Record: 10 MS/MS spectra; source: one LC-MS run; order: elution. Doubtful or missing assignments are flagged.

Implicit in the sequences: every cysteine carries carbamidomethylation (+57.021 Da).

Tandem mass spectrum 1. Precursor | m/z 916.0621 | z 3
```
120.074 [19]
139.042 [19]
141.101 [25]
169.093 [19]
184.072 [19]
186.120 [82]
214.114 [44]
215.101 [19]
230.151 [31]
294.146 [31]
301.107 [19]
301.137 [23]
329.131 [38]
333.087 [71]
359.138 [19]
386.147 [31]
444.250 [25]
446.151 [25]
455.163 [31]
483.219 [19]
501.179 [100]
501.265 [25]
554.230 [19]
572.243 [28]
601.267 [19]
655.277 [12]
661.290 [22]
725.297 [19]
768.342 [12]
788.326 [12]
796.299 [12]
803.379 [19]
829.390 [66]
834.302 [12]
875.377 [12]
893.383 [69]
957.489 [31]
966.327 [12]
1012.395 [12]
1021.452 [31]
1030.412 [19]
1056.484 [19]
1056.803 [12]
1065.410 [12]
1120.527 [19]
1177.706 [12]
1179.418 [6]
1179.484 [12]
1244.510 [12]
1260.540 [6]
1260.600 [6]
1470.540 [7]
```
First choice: NVGSFDNSDENVGSGM(ox)VGAPACGDVM(ox)K, 90%
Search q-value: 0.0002
Peaks accounted for:
```
120.074 [19] = ?
139.042 [19] = ?
141.101 [25] = ?
169.093 [19] = ?
184.072 [19] = ?
186.120 [82] = a2
214.114 [44] = b2
215.101 [19] = ?
230.151 [31] = y2-64
294.146 [31] = y2
301.107 [19] = ?
301.137 [23] = ?
329.131 [38] = internal PAC
333.087 [71] = internal CGD
359.138 [19] = ?
386.147 [31] = internal PACG
444.250 [25] = y4-64
446.151 [25] = internal NSDE
455.163 [31] = ?
483.219 [19] = ?
501.179 [100] = internal PACGD
501.265 [25] = y5-64
554.230 [19] = ?
572.243 [28] = ?
601.267 [19] = ?
655.277 [12] = ?
661.290 [22] = y6-64
725.297 [19] = y6
768.342 [12] = ?
788.326 [12] = ?
796.299 [12] = ?
803.379 [19] = ?
829.390 [66] = y8-64
834.302 [12] = ?
875.377 [12] = y8-18
893.383 [69] = y8
957.489 [31] = ?
966.327 [12] = ?
1012.395 [12] = ?
1021.452 [31] = y10
1030.412 [19] = ?
1056.484 [19] = ?
1056.803 [12] = ?
1065.410 [12] = b10
1120.527 [19] = y11
1177.706 [12] = ?
1179.418 [6] = ?
1179.484 [12] = b11
1244.510 [12] = ?
1260.540 [6] = b12-18
1260.600 [6] = ?
1470.540 [7] = ?
```

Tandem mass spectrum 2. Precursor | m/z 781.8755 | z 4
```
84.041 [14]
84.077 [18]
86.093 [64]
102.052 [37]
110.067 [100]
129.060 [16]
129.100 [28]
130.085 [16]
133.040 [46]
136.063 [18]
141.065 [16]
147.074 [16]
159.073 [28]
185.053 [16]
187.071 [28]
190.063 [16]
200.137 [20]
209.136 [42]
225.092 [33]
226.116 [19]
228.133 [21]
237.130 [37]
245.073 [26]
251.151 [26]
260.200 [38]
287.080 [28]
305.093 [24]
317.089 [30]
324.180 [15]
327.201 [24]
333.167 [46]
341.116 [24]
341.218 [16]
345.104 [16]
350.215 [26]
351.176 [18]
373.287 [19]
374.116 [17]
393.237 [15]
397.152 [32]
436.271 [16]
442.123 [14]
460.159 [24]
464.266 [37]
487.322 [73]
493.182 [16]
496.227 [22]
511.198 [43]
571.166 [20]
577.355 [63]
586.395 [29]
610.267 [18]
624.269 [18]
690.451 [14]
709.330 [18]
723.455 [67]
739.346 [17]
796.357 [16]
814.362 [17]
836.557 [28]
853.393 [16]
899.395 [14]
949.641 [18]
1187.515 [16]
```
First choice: SSCGSVVHSGDNLTGEGDGDDEIIHVNLLK, 90%
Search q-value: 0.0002
Peaks accounted for:
```
84.041 [14] = ?
84.077 [18] = ?
86.093 [64] = ?
102.052 [37] = ?
110.067 [100] = ?
129.060 [16] = ?
129.100 [28] = ?
130.085 [16] = y1-17
133.040 [46] = ?
136.063 [18] = ?
141.065 [16] = ?
147.074 [16] = a2
159.073 [28] = ?
185.053 [16] = ?
187.071 [28] = ?
190.063 [16] = ?
200.137 [20] = ?
209.136 [42] = ?
225.092 [33] = ?
226.116 [19] = ?
228.133 [21] = ?
237.130 [37] = ?
245.073 [26] = ?
251.151 [26] = ?
260.200 [38] = y2
287.080 [28] = internal SCG-18
305.093 [24] = internal SCG
317.089 [30] = b3-18
324.180 [15] = ?
327.201 [24] = ?
333.167 [46] = ?
341.116 [24] = ?
341.218 [16] = internal NLL
345.104 [16] = internal GDGD
350.215 [26] = ?
351.176 [18] = ?
373.287 [19] = y3
374.116 [17] = b4-18
393.237 [15] = ?
397.152 [32] = internal HSGD
436.271 [16] = ?
442.123 [14] = ?
460.159 [24] = ?
464.266 [37] = internal IHVN
487.322 [73] = y4
493.182 [16] = ?
496.227 [22] = ?
511.198 [43] = ?
571.166 [20] = ?
577.355 [63] = ?
586.395 [29] = y5
610.267 [18] = ?
624.269 [18] = ?
690.451 [14] = ?
709.330 [18] = ?
723.455 [67] = y6
739.346 [17] = ?
796.357 [16] = b8-18
814.362 [17] = b8
836.557 [28] = y7
853.393 [16] = y16-18^2
899.395 [14] = ?
949.641 [18] = y8
1187.515 [16] = b12
```

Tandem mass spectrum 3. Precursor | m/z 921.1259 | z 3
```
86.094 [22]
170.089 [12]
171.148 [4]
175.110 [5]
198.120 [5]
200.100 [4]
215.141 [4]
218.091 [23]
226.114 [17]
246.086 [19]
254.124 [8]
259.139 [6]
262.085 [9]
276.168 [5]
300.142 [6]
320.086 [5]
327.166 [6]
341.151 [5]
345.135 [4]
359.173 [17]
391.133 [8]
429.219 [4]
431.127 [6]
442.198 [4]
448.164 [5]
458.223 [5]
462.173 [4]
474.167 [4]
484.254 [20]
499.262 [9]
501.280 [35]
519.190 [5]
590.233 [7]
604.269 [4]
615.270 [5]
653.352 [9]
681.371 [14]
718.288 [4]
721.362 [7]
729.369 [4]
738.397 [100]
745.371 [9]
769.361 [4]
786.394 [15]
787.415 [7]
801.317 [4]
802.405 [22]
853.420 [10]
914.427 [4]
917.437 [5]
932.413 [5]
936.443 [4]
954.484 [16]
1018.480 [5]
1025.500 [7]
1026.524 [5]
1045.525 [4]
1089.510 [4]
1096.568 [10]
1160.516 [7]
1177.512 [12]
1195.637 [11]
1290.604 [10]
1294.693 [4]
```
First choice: NMITGAAQM(ox)DGAILVVAATDGPM(ox)PQTR, 85%; NM(ox)ITGAAQMDGAILVVAATDGPM(ox)PQTR, 5%
The site of the modification is ambiguous.
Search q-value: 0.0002
Peaks accounted for under the best match:
```
86.094 [22] = Imm-L/I
170.089 [12] = ?
171.148 [4] = ?
175.110 [5] = ?
198.120 [5] = ?
200.100 [4] = ?
215.141 [4] = ?
218.091 [23] = a2
226.114 [17] = ?
246.086 [19] = b2
254.124 [8] = ?
259.139 [6] = y2-17
262.085 [9] = ?
276.168 [5] = y2
300.142 [6] = ?
320.086 [5] = ?
327.166 [6] = internal PQT
341.151 [5] = b3-18
345.135 [4] = ?
359.173 [17] = b3
391.133 [8] = internal QM(ox)D
429.219 [4] = ?
431.127 [6] = ?
442.198 [4] = b4-18
448.164 [5] = ?
458.223 [5] = ?
462.173 [4] = internal AQM(ox)D
474.167 [4] = ?
484.254 [20] = y4-17
499.262 [9] = ?
501.280 [35] = y4
519.190 [5] = ?
590.233 [7] = ?
604.269 [4] = ?
615.270 [5] = ?
653.352 [9] = ?
681.371 [14] = y6-64
718.288 [4] = ?
721.362 [7] = ?
729.369 [4] = ?
738.397 [100] = y7-64
745.371 [9] = y6
769.361 [4] = b8-18
786.394 [15] = ?
787.415 [7] = b8
801.317 [4] = ?
802.405 [22] = y7
853.420 [10] = y8-64
914.427 [4] = ?
917.437 [5] = y8
932.413 [5] = ?
936.443 [4] = ?
954.484 [16] = y9-64
1018.480 [5] = y9
1025.500 [7] = y10-64
1026.524 [5] = ?
1045.525 [4] = ?
1089.510 [4] = y10
1096.568 [10] = ?
1160.516 [7] = y11
1177.512 [12] = b12
1195.637 [11] = ?
1290.604 [10] = b13
1294.693 [4] = y13-64
```

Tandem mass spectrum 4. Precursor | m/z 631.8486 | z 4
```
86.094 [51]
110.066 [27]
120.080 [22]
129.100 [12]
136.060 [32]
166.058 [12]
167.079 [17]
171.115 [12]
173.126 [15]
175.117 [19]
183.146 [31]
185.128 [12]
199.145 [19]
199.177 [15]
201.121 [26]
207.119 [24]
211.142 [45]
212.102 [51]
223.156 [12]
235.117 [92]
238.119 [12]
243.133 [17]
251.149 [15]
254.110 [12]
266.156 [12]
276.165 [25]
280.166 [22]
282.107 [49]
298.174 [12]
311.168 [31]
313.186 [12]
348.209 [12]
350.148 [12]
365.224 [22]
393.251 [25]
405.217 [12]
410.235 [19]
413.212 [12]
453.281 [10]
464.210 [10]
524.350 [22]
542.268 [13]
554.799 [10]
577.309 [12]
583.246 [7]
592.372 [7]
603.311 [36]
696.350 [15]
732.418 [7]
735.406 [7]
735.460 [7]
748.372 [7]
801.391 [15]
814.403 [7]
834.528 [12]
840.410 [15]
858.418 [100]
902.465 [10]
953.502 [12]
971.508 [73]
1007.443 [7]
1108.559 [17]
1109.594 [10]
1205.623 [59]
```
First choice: DSPLLSLPNVVALPHIGSATHETR, 90%
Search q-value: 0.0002
Peaks accounted for:
```
86.094 [51] = Imm-L/I
110.066 [27] = ?
120.080 [22] = ?
129.100 [12] = ?
136.060 [32] = ?
166.058 [12] = ?
167.079 [17] = ?
171.115 [12] = ?
173.126 [15] = ?
175.117 [19] = y1
183.146 [31] = ?
185.128 [12] = ?
199.145 [19] = ?
199.177 [15] = ?
201.121 [26] = ?
207.119 [24] = ?
211.142 [45] = ?
212.102 [51] = ?
223.156 [12] = ?
235.117 [92] = ?
238.119 [12] = ?
243.133 [17] = ?
251.149 [15] = ?
254.110 [12] = ?
266.156 [12] = ?
276.165 [25] = y2
280.166 [22] = ?
282.107 [49] = b3-18
298.174 [12] = ?
311.168 [31] = ?
313.186 [12] = internal NVV
348.209 [12] = internal LPH
350.148 [12] = ?
365.224 [22] = ?
393.251 [25] = ?
405.217 [12] = y3
410.235 [19] = ?
413.212 [12] = b4
453.281 [10] = ?
464.210 [10] = ?
524.350 [22] = internal PLLSL
542.268 [13] = y4
554.799 [10] = y10^2
577.309 [12] = ?
583.246 [7] = ?
592.372 [7] = ?
603.311 [36] = y11^2
696.350 [15] = y6-18
732.418 [7] = ?
735.406 [7] = ?
735.460 [7] = ?
748.372 [7] = ?
801.391 [15] = y7
814.403 [7] = ?
834.528 [12] = ?
840.410 [15] = y8-18
858.418 [100] = y8
902.465 [10] = ?
953.502 [12] = y9-18
971.508 [73] = y9
1007.443 [7] = ?
1108.559 [17] = y10
1109.594 [10] = ?
1205.623 [59] = y11
```

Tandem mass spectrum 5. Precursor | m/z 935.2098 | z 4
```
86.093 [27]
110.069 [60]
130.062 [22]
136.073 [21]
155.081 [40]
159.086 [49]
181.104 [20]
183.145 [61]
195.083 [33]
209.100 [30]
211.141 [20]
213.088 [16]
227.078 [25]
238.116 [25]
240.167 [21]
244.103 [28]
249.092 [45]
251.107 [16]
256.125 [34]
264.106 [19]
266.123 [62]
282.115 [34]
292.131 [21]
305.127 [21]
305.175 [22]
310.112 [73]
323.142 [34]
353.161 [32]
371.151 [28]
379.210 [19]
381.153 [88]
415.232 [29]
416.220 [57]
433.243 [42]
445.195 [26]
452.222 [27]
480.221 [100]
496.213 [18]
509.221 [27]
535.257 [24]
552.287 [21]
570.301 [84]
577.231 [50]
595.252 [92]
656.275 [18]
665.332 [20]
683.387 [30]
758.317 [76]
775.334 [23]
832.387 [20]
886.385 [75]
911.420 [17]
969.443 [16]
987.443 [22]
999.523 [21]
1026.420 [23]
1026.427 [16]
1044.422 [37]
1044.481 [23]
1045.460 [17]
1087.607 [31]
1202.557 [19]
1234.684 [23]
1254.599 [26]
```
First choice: NGNPVDYQTGPIIWGEPGTNGQHAFYQLIHQGTK, 60%; none of these, 40%
Peaks accounted for:
```
86.093 [27] = ?
110.069 [60] = Imm-H
130.062 [22] = ?
136.073 [21] = ?
155.081 [40] = ?
159.086 [49] = ?
181.104 [20] = ?
183.145 [61] = ?
195.083 [33] = ?
209.100 [30] = ?
211.141 [20] = ?
213.088 [16] = ?
227.078 [25] = ?
238.116 [25] = ?
240.167 [21] = ?
244.103 [28] = ?
249.092 [45] = ?
251.107 [16] = ?
256.125 [34] = ?
264.106 [19] = ?
266.123 [62] = ?
282.115 [34] = ?
292.131 [21] = ?
305.127 [21] = ?
305.175 [22] = y3
310.112 [73] = ?
323.142 [34] = ?
353.161 [32] = ?
371.151 [28] = ?
379.210 [19] = ?
381.153 [88] = ?
415.232 [29] = y4-18
416.220 [57] = y4-17
433.243 [42] = y4
445.195 [26] = ?
452.222 [27] = ?
480.221 [100] = ?
496.213 [18] = ?
509.221 [27] = ?
535.257 [24] = ?
552.287 [21] = y5-18
570.301 [84] = y5
577.231 [50] = ?
595.252 [92] = ?
656.275 [18] = ?
665.332 [20] = ?
683.387 [30] = y6
758.317 [76] = ?
775.334 [23] = ?
832.387 [20] = ?
886.385 [75] = ?
911.420 [17] = ?
969.443 [16] = ?
987.443 [22] = ?
999.523 [21] = ?
1026.420 [23] = ?
1026.427 [16] = ?
1044.422 [37] = ?
1044.481 [23] = ?
1045.460 [17] = ?
1087.607 [31] = y9
1202.557 [19] = ?
1234.684 [23] = y10
1254.599 [26] = ?
```

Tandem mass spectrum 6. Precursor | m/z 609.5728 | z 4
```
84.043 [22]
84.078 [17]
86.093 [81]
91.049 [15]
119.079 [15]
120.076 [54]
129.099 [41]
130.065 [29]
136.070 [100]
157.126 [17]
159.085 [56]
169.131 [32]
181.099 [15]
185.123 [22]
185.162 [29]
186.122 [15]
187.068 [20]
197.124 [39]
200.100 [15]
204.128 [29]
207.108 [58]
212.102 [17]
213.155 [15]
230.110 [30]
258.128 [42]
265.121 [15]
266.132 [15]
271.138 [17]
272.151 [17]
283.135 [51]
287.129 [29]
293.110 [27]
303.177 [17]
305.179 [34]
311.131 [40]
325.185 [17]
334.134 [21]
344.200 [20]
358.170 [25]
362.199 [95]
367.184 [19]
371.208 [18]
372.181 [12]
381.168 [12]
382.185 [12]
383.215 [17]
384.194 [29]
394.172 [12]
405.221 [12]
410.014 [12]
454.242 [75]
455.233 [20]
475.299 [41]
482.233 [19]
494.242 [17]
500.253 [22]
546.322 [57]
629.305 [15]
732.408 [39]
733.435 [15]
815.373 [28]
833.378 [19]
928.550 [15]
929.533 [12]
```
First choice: TQGAAAFEGVVIAYEPVWAIGTGK, 99%
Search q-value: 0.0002
Peaks accounted for:
```
84.043 [22] = Imm-E-18
84.078 [17] = Imm-K-17
86.093 [81] = ?
91.049 [15] = ?
119.079 [15] = ?
120.076 [54] = ?
129.099 [41] = y1-18
130.065 [29] = ?
136.070 [100] = ?
157.126 [17] = ?
159.085 [56] = ?
169.131 [32] = ?
181.099 [15] = ?
185.123 [22] = ?
185.162 [29] = ?
186.122 [15] = y2-18
187.068 [20] = ?
197.124 [39] = ?
200.100 [15] = internal GAA
204.128 [29] = y2
207.108 [58] = ?
212.102 [17] = b2-18
213.155 [15] = ?
230.110 [30] = b2
258.128 [42] = ?
265.121 [15] = ?
266.132 [15] = ?
271.138 [17] = internal GAAA
272.151 [17] = ?
283.135 [51] = ?
287.129 [29] = b3
293.110 [27] = ?
303.177 [17] = ?
305.179 [34] = y3
311.131 [40] = ?
325.185 [17] = ?
334.134 [21] = internal FEG
344.200 [20] = y4-18
358.170 [25] = b4
362.199 [95] = y4
367.184 [19] = ?
371.208 [18] = internal WAI
372.181 [12] = ?
381.168 [12] = ?
382.185 [12] = ?
383.215 [17] = ?
384.194 [29] = ?
394.172 [12] = ?
405.221 [12] = ?
410.014 [12] = ?
454.242 [75] = internal PVWA
455.233 [20] = ?
475.299 [41] = y5
482.233 [19] = b6-18
494.242 [17] = ?
500.253 [22] = b6
546.322 [57] = y6
629.305 [15] = b7-18
732.408 [39] = y7
733.435 [15] = ?
815.373 [28] = b9-18
833.378 [19] = b9
928.550 [15] = y9
929.533 [12] = ?
```

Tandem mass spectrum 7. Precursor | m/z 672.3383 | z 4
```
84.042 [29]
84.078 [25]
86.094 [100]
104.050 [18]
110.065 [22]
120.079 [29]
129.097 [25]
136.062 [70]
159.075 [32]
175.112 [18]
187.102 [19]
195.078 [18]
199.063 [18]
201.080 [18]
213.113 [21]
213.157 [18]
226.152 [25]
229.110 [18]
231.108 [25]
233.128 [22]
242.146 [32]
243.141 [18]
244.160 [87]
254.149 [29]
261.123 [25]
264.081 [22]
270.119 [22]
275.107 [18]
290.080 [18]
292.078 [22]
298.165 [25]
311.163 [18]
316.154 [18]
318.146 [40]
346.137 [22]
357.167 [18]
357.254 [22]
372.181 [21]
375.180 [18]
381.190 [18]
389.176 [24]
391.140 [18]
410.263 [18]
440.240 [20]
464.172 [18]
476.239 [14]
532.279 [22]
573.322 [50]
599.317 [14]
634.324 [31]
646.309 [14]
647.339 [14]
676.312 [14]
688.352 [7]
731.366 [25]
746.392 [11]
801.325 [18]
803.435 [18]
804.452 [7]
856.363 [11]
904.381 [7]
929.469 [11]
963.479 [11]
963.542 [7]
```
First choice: SALQYAASVAGLM(ox)ITTECMVTDLPK, 90%
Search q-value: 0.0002
Peaks accounted for:
```
84.042 [29] = Imm-E-18
84.078 [25] = Imm-K-17
86.094 [100] = Imm-L/I
104.050 [18] = Imm-M
110.065 [22] = ?
120.079 [29] = ?
129.097 [25] = ?
136.062 [70] = ?
159.075 [32] = b2
175.112 [18] = ?
187.102 [19] = ?
195.078 [18] = ?
199.063 [18] = ?
201.080 [18] = ?
213.113 [21] = ?
213.157 [18] = ?
226.152 [25] = y2-18
229.110 [18] = ?
231.108 [25] = ?
233.128 [22] = ?
242.146 [32] = internal AGL
243.141 [18] = ?
244.160 [87] = y2
254.149 [29] = b3-18
261.123 [25] = ?
264.081 [22] = ?
270.119 [22] = ?
275.107 [18] = ?
290.080 [18] = ?
292.078 [22] = ?
298.165 [25] = ?
311.163 [18] = ?
316.154 [18] = internal VTD
318.146 [40] = internal GLM(ox)
346.137 [22] = ?
357.167 [18] = ?
357.254 [22] = y3
372.181 [21] = ?
375.180 [18] = ?
381.190 [18] = ?
389.176 [24] = ?
391.140 [18] = ?
410.263 [18] = ?
440.240 [20] = ?
464.172 [18] = ?
476.239 [14] = ?
532.279 [22] = ?
573.322 [50] = y5
599.317 [14] = ?
634.324 [31] = b6
646.309 [14] = ?
647.339 [14] = ?
676.312 [14] = ?
688.352 [7] = b7-17
731.366 [25] = ?
746.392 [11] = ?
801.325 [18] = ?
803.435 [18] = y7
804.452 [7] = ?
856.363 [11] = ?
904.381 [7] = ?
929.469 [11] = ?
963.479 [11] = y8
963.542 [7] = ?
```

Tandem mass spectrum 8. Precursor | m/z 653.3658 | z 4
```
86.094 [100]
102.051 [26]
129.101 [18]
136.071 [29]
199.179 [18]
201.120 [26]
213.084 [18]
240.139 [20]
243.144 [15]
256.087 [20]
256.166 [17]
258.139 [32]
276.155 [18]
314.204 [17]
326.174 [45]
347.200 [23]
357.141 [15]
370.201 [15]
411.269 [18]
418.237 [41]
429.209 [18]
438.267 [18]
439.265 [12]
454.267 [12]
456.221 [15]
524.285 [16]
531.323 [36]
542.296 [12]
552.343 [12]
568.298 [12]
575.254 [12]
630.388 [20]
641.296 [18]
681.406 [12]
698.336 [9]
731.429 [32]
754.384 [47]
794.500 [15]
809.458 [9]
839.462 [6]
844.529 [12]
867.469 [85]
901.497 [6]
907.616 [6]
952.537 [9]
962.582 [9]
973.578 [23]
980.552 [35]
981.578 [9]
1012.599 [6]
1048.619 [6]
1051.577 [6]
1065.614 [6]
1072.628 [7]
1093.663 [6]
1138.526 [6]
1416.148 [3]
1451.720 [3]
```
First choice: DAGGKPDLILIATGSEVEITVLAAEK, 75%; DAGGKPDLLLIATGSEVEITVLAAEK, 25%
I/L variants: identical fragment masses.
Peaks accounted for under the best match:
```
86.094 [100] = Imm-L/I
102.051 [26] = ?
129.101 [18] = y1-18
136.071 [29] = ?
199.179 [18] = ?
201.120 [26] = ?
213.084 [18] = ?
240.139 [20] = ?
243.144 [15] = internal GGK
256.087 [20] = ?
256.166 [17] = internal LAA
258.139 [32] = y2-18
276.155 [18] = y2
314.204 [17] = ?
326.174 [45] = internal PDL
347.200 [23] = y3
357.141 [15] = ?
370.201 [15] = ?
411.269 [18] = ?
418.237 [41] = y4
429.209 [18] = b5
438.267 [18] = ?
439.265 [12] = internal PDLI
454.267 [12] = internal KPDL
456.221 [15] = ?
524.285 [16] = ?
531.323 [36] = y5
542.296 [12] = ?
552.343 [12] = internal PDLIL
568.298 [12] = ?
575.254 [12] = ?
630.388 [20] = y6
641.296 [18] = b7
681.406 [12] = ?
698.336 [9] = ?
731.429 [32] = y7
754.384 [47] = b8
794.500 [15] = ?
809.458 [9] = ?
839.462 [6] = a9
844.529 [12] = y8
867.469 [85] = b9
901.497 [6] = ?
907.616 [6] = ?
952.537 [9] = ?
962.582 [9] = ?
973.578 [23] = y9
980.552 [35] = b10
981.578 [9] = ?
1012.599 [6] = ?
1048.619 [6] = ?
1051.577 [6] = ?
1065.614 [6] = ?
1072.628 [7] = y10
1093.663 [6] = b11
1138.526 [6] = ?
1416.148 [3] = ?
1451.720 [3] = ?
```

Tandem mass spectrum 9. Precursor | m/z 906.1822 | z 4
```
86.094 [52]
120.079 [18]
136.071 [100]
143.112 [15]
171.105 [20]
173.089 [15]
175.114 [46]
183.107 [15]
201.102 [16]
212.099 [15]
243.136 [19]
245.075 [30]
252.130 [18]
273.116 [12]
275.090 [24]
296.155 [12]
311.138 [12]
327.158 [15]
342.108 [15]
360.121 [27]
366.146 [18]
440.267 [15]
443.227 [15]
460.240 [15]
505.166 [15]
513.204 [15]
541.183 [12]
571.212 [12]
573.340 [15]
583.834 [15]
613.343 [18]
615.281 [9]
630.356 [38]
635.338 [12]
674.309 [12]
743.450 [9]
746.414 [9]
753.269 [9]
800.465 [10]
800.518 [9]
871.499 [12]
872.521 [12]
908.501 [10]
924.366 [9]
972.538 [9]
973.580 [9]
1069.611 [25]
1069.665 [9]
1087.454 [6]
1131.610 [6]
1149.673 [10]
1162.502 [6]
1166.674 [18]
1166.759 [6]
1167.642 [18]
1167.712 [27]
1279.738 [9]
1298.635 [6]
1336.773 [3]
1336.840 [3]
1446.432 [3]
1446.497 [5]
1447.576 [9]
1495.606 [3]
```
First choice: AAGDDEAM(ox)FYDEDYVTALEYGLPPTAGLGIGIDR, 90%
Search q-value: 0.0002
Peaks accounted for:
```
86.094 [52] = Imm-L/I
120.079 [18] = Imm-F
136.071 [100] = ?
143.112 [15] = ?
171.105 [20] = ?
173.089 [15] = ?
175.114 [46] = y1
183.107 [15] = ?
201.102 [16] = ?
212.099 [15] = ?
243.136 [19] = ?
245.075 [30] = ?
252.130 [18] = ?
273.116 [12] = y2-17
275.090 [24] = ?
296.155 [12] = ?
311.138 [12] = ?
327.158 [15] = ?
342.108 [15] = ?
360.121 [27] = ?
366.146 [18] = internal AM(ox)F
440.267 [15] = ?
443.227 [15] = y4-17
460.240 [15] = y4
505.166 [15] = ?
513.204 [15] = ?
541.183 [12] = b6-18
571.212 [12] = ?
573.340 [15] = y5
583.834 [15] = y12^2
613.343 [18] = y6-17
615.281 [9] = ?
630.356 [38] = y6
635.338 [12] = ?
674.309 [12] = ?
743.450 [9] = y7
746.414 [9] = ?
753.269 [9] = ?
800.465 [10] = y8
800.518 [9] = ?
871.499 [12] = y9
872.521 [12] = ?
908.501 [10] = ?
924.366 [9] = b9
972.538 [9] = y10
973.580 [9] = ?
1069.611 [25] = y11
1069.665 [9] = ?
1087.454 [6] = ?
1131.610 [6] = ?
1149.673 [10] = ?
1162.502 [6] = ?
1166.674 [18] = y12
1166.759 [6] = ?
1167.642 [18] = ?
1167.712 [27] = ?
1279.738 [9] = y13
1298.635 [6] = ?
1336.773 [3] = y14
1336.840 [3] = ?
1446.432 [3] = ?
1446.497 [5] = b13
1447.576 [9] = ?
1495.606 [3] = ?
```

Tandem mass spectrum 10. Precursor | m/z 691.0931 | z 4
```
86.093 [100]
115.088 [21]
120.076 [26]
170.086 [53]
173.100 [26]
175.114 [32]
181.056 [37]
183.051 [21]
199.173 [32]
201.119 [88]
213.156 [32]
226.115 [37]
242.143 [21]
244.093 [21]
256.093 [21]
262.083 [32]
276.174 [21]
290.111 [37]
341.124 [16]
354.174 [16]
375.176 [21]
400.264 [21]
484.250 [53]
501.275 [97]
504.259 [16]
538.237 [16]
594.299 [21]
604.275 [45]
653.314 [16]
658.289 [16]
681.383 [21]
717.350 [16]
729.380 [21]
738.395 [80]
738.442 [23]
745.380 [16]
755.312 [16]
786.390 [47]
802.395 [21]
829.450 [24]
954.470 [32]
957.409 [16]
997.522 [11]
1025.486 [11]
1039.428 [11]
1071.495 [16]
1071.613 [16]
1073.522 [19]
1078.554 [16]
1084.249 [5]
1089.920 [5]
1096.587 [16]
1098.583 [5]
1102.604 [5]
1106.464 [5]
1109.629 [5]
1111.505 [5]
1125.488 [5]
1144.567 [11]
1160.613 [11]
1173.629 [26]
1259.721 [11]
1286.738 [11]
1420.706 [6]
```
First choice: NM(ox)ITGAAQM(ox)DGAILVVAATDGPMPQTR, 85%; none of these, 15%
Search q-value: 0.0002
Peaks accounted for:
```
86.093 [100] = ?
115.088 [21] = ?
120.076 [26] = ?
170.086 [53] = ?
173.100 [26] = ?
175.114 [32] = y1
181.056 [37] = ?
183.051 [21] = ?
199.173 [32] = ?
201.119 [88] = ?
213.156 [32] = ?
226.115 [37] = ?
242.143 [21] = y4-18^2
244.093 [21] = internal DGA
256.093 [21] = ?
262.083 [32] = b2
276.174 [21] = y2
290.111 [37] = ?
341.124 [16] = ?
354.174 [16] = ?
375.176 [21] = b3
400.264 [21] = ?
484.250 [53] = y4-17
501.275 [97] = y4
504.259 [16] = ?
538.237 [16] = ?
594.299 [21] = ?
604.275 [45] = b6
653.314 [16] = ?
658.289 [16] = b7-17
681.383 [21] = ?
717.350 [16] = ?
729.380 [21] = y6
738.395 [80] = ?
738.442 [23] = ?
745.380 [16] = ?
755.312 [16] = ?
786.390 [47] = y7
802.395 [21] = ?
829.450 [24] = ?
954.470 [32] = ?
957.409 [16] = ?
997.522 [11] = ?
1025.486 [11] = ?
1039.428 [11] = ?
1071.495 [16] = ?
1071.613 [16] = ?
1073.522 [19] = y10
1078.554 [16] = ?
1084.249 [5] = ?
1089.920 [5] = ?
1096.587 [16] = ?
1098.583 [5] = ?
1102.604 [5] = ?
1106.464 [5] = ?
1109.629 [5] = ?
1111.505 [5] = ?
1125.488 [5] = ?
1144.567 [11] = y11
1160.613 [11] = ?
1173.629 [26] = ?
1259.721 [11] = ?
1286.738 [11] = ?
1420.706 [6] = ?
```

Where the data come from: Digestion protease: trypsin.